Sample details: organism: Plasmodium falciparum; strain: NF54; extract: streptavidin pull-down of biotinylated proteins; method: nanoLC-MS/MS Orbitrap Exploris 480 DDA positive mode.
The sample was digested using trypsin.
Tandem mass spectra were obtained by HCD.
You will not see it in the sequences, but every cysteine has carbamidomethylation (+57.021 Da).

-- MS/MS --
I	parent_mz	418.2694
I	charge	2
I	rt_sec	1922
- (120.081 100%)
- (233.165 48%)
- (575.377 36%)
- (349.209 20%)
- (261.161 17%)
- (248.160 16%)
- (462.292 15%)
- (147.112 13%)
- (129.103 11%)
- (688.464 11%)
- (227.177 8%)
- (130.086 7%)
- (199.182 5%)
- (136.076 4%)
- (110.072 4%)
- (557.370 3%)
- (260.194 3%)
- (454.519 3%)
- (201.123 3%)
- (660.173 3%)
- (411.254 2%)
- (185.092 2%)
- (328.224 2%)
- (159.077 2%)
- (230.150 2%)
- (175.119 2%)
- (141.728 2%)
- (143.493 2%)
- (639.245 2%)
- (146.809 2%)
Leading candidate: FLLLTTK
Match confidence: 99%
Next best: none
Modified residues: none
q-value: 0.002
Peak identities: 120.081 immonium F | 129.103 y(1)-H2O | 130.086 y(1)-NH3 | 147.112 y(1) | 199.182 int(LL-CO) | 227.177 int(LL) | 230.150 y(2)-H2O | 233.165 a(2) | 248.160 y(2) | 261.161 b(2) | 328.224 int(LLT) | 349.209 y(3) | 462.292 y(4) | 557.370 y(5)-H2O | 575.377 y(5) | 688.464 y(6)